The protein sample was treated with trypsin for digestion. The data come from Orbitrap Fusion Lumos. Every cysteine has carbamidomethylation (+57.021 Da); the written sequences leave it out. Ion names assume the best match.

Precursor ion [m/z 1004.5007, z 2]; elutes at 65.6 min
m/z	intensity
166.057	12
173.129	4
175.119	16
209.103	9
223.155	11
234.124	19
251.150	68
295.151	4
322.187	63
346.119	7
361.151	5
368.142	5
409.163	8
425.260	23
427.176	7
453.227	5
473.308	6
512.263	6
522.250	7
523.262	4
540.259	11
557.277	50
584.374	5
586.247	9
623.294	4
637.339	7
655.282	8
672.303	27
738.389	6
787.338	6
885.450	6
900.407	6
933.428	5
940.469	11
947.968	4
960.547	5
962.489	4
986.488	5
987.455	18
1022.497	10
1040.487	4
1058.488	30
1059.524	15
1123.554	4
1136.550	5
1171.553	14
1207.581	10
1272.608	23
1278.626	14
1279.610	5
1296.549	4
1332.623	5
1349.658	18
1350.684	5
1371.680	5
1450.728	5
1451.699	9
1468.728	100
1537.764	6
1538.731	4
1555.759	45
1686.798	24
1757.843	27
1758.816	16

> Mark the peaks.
[(175.119, "y1"), (425.260, "y3"), (637.339, "y5"), (738.389, "y6"), (885.450, "y7"), (1022.497, "y8"), (1136.550, "y9"), (1207.581, "y10"), (1278.626, "y11"), (1349.658, "y12"), (361.151, "b3"), (523.262, "y4-NH3"), (1332.623, "y12-NH3"), (173.129, "a2")]

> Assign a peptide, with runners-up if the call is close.
SLCANLAAANHFTPDHIR
Match confidence: probable
Next best: none close

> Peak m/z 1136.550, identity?
m/z 1136.550 is y9: the last 9 residues (NHFTPDHIR), charge 1+.

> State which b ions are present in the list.
b3.

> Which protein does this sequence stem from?
Adenosine kinase (g.35078, A0A1B6FWW8, Cuerna arida), residues 69 to 86.

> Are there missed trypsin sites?
No, none.